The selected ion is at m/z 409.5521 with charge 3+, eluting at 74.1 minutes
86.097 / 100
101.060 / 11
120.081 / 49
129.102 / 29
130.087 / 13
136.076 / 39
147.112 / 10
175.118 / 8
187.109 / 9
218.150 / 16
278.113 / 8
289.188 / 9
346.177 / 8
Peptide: YGGAFLSELAAK
Assignment confidence: fairly confident
Molecular formula: C57H87N13O17; Error: +0.1 ppm; Explained intensity: 88%; Backbone bonds with an ion: 4 of 11; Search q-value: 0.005; From protein: Glucosyltransferase-S (gtfD, P49331); Species: Streptococcus mutans; Measured neutral mass: 1225.634 Da; Stretches of unproven order: Y1-G3, A4-L9
What each peak is: y1 (147.112), y2 (218.150), y3 (289.188), b3 (278.113), y1-H2O (129.102), y1-NH3 (130.087), imm. L/I (86.097), imm. F (120.081), imm. Y (136.076)

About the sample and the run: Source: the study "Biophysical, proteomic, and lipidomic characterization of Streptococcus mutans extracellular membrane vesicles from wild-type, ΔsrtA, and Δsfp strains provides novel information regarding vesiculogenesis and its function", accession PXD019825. This one is from Streptococcus mutans serotype C. The sample: material: cytoplasmic membrane; medium: Terleckyj defined medium; genotype: srtA deletion. The digestion used trypsin. Tandem mass spectra were obtained on Q Exactive HF.